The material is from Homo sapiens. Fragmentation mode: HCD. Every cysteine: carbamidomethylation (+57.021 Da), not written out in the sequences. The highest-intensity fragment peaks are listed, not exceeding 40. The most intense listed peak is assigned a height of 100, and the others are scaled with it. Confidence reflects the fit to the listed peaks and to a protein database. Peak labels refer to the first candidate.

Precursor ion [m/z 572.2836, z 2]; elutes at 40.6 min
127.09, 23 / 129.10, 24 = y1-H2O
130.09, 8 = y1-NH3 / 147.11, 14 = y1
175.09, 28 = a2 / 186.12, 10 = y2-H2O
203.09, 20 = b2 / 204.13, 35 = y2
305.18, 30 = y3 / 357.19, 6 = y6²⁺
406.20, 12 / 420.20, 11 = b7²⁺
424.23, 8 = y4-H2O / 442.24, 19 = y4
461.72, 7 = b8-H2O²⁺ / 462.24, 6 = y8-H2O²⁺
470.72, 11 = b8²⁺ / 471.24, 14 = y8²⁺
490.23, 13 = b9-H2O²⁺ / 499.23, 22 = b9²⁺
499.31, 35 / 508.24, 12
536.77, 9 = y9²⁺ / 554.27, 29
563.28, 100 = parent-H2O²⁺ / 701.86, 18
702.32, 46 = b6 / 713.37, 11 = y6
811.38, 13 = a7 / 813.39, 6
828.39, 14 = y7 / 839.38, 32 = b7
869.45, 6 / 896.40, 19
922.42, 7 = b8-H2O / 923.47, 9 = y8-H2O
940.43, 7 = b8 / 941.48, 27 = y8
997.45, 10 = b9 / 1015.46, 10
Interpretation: AMLDRDHTGK
Confidence in the match: high
Theoretical neutral mass: 1142.5502 Da; Share of listed intensity explained: 77%; Cleavages seen: 8 of 9; Source protein: Grancalcin (GCA, P28676)